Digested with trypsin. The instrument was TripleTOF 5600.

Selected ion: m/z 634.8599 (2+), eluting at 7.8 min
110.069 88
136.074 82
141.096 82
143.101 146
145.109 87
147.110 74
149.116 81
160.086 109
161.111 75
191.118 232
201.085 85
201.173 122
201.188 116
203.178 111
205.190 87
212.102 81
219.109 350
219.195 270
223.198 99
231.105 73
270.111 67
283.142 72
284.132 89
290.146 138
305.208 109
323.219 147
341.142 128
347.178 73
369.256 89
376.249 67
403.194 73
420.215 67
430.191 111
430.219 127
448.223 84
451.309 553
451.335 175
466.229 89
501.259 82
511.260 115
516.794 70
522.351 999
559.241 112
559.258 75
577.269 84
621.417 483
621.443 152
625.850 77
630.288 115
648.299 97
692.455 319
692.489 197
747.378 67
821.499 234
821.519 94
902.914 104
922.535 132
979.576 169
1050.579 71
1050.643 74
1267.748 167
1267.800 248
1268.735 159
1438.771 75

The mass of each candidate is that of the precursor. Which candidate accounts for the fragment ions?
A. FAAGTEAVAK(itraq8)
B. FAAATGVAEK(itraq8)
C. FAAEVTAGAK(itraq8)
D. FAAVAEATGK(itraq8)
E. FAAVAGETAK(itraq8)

Answer: A

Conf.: 99%
Interpreted peaks:
* 451.309 = y_1
* 522.351 = y_2
* 621.417 = y_3
* 692.455 = y_4
* 821.499 = y_5
* 922.535 = y_6
* 979.576 = y_7
* 219.109 = b_2
* 290.146 = b_3
* 347.178 = b_4
* 448.223 = b_5
* 577.269 = b_6
* 648.299 = b_7
* 747.378 = b_8
* 516.794 = y_8-H2O 2+
* 559.258 = b_6-H2O
* 630.288 = b_7-H2O
* 191.118 = a_2
* 625.850 = p-H2O 2+
* 201.085 = internal-EA